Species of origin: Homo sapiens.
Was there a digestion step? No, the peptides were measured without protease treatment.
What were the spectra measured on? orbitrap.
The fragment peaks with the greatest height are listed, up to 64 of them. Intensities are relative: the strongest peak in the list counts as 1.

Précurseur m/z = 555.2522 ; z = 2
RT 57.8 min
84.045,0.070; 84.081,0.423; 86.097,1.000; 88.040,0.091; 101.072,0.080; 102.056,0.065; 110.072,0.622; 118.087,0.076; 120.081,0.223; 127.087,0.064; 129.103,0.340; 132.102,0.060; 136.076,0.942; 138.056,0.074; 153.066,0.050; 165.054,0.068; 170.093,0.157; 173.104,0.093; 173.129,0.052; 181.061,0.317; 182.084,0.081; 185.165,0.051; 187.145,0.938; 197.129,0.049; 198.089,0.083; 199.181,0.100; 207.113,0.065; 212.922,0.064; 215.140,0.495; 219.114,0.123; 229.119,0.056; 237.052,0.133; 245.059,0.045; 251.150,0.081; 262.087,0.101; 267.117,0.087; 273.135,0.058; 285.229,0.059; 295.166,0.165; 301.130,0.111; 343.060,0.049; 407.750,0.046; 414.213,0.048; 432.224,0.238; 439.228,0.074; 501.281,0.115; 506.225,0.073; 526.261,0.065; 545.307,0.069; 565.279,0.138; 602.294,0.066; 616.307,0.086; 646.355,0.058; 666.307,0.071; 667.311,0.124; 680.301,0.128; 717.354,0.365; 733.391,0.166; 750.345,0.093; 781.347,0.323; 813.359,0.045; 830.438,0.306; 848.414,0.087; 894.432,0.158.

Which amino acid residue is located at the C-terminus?
Leucine or isoleucine (L/I).

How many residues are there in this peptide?
It has 9 residues.

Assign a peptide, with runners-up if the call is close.
NM[Oxidation]DSTLHYI
Confidence: confident

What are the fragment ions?
y1 (132.102); y2 (295.166); y3 (432.224); y4 (545.307); y5 (646.355); y6 (733.391); y7 (848.414); b2 (262.087); y3-H2O (414.213); b2-CH4SO (198.089); b2-NH3 (245.059); internal STLH (439.228); L/I immonium (86.097); D immonium (88.040); H immonium (110.072); Y immonium (136.076)

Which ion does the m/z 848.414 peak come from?
m/z 848.414 is identified as y7, representing the last 7 residues (DSTLHYI), charge 1+.

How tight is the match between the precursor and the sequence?
From the calculated m/z, 555.2502, an error of +3.5 ppm follows.

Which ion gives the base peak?
The ion at m/z 86.097 is L/I immonium, corresponding to the immonium ion of leucine or isoleucine.

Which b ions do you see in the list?
b2.